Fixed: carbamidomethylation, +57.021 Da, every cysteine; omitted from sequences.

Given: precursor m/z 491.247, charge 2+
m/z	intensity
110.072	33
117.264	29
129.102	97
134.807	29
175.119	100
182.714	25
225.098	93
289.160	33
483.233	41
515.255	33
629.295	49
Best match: SHKNPENR
Assignment confidence: very strong
PTMs: none | Share of listed intensity explained: 61% | Cleavages seen: 5 of 7 | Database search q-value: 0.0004 | Protein match: Kinesin-like protein KIF13B (KIF13B, Q9NQT8) | Position in protein: 1814-1821 | Taxon: Homo sapiens
Peak labels: H immonium at 110.07, y1 at 175.12, b2 at 225.10, y2 at 289.16, y4 at 515.26, y5 at 629.30

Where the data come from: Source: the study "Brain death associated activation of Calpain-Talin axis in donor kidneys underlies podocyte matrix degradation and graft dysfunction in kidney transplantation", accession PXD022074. The sample was sourced from Homo sapiens. Sample details: run type: fraction series; material: kidney cortex biopsy, pooled; fraction: gel slice 04. The proteins underwent trypsin digestion. Mass spectrometer used: Q Exactive HF.